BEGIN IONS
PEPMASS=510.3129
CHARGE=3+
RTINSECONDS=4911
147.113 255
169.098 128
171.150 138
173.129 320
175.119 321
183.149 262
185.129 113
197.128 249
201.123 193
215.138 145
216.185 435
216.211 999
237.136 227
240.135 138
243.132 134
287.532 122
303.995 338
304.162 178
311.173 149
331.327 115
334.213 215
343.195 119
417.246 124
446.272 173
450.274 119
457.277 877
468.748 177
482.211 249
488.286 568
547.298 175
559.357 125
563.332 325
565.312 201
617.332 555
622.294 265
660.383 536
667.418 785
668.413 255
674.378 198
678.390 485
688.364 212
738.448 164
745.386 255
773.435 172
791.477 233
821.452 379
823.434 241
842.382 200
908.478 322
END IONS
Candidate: VHGALSLLAPLPAAAK [0.90]
Chemical formula: C71H121N19O18
Theoretical neutral mass: 1527.9137 Da
Mass error: +2.1 ppm
From protein: Zinc finger protein 579 (ZNF579, A0A3Q1MMH9)
Residues: 321-336
Protein's organism: Bos taurus
Order not shown by the fragments: V1-H2, G3-S6, P10-L11, P12-A15
Annotation: 457.277 -> y5, 667.418 -> y7, 660.383 -> b7-H2O, 678.390 -> b7, 147.113 -> y1, 791.477 -> b8, 237.136 -> b2, 334.213 -> y7++, 565.312 -> b6, 201.123 -> y2-NH3, 547.298 -> b6-H2O, 738.448 -> y8, 311.173 -> int PAAA, 240.135 -> int PAA, 450.274 -> int PLPAA, 343.195 -> y4-NH3

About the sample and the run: Sample from Bos taurus. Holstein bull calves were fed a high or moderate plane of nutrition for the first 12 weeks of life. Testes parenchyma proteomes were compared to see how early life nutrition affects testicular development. Recorded for this sample: material: testes parenchyma. Digestion protease: trypsin. How were the spectra acquired? On Q Exactive, using HCD.